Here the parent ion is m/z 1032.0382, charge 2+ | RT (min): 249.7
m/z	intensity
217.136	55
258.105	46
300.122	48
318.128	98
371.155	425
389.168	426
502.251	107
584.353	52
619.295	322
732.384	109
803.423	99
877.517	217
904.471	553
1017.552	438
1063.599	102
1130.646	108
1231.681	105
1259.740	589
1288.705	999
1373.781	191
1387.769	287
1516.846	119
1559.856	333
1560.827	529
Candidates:
- MISSQEVGTLITALGC[+57.0215]GIGR, probability 90%
PTMs: carbamidomethylation on C16
Molecular formula: C86H151N25O29S2
Mass error: +3.3 ppm
Neutral mass: 2062.062 Da
Stretches of unproven order: M1-E6, G15-R20
Annotation: [(619.295, "y6"), (732.384, "y7"), (803.423, "y8"), (904.471, "y9"), (1017.552, "y10"), (1130.646, "y11"), (1231.681, "y12"), (1288.705, "y13"), (1387.769, "y14"), (217.136, "a2")]

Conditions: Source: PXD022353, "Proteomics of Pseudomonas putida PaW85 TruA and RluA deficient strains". organism=Pseudomonas putida KT2440. Sample details: strain: PaW85 (KT2440 isogenic); material: whole cells; genotype: wild type; medium: M9 glucose + casamino acids; time: mid-log phase. Protein digestion was performed with trypsin. Mass spectrometer used: LTQ Orbitrap XL.